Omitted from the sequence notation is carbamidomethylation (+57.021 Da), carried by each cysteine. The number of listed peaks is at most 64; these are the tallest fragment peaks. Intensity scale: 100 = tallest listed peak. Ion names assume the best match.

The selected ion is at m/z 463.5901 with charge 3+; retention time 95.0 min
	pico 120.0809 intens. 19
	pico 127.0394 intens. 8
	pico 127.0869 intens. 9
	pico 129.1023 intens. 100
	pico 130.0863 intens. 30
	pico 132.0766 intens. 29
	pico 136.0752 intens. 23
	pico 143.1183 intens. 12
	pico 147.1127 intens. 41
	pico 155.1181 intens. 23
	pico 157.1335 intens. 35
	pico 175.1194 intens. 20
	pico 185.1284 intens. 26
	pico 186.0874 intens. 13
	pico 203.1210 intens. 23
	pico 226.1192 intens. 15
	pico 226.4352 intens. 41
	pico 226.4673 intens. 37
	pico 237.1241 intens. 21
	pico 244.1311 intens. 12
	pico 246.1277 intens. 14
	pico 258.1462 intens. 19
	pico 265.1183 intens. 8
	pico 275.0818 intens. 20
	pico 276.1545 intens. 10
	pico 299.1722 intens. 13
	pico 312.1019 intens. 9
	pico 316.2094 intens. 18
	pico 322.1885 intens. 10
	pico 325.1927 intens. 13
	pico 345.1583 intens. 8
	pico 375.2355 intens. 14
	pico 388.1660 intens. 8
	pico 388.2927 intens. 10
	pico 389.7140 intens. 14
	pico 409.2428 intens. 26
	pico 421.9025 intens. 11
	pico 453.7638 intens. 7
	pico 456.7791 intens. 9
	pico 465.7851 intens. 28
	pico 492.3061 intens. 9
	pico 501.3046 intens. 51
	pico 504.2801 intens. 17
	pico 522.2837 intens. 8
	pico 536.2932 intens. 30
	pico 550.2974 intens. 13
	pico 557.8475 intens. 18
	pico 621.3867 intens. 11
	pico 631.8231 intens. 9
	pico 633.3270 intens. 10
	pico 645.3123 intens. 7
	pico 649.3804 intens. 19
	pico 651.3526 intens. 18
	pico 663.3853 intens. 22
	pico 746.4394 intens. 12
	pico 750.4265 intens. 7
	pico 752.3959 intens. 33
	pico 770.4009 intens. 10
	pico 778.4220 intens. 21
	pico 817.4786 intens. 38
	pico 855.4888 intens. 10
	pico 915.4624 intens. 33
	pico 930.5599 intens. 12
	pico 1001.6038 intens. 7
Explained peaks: 129.1023 y1-H2O | 501.3046 y9++ | 147.1127 y1 | 817.4786 y7 | 130.0863 y1-NH3 | 465.7851 y8++ | 409.2428 y7++ | 275.0818 b2 | 557.8475 y10++ | 316.2094 y5++ | 746.4394 y6 | 930.5599 y8 | 388.2927 y3 | 456.7791 y8-H2O++ | 345.1583 int. CLA | 388.1660 b3 | 1001.6038 y9
Top candidate: NCLALADDKKLK
Confidence: 0.99
Mods: only the fixed ones
Intensity explained: 35%
From protein: Core histone macro-H2A.1 (MACROH2A1, O75367)
Observed mass: 1387.748 Da

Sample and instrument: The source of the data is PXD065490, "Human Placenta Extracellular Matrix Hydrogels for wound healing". The sample analysed here came from Homo sapiens. Conditions of this sample: material: decellularized placental extracellular matrix. Protein cleavage by trypsin. The measurements were made on Orbitrap Exploris 480.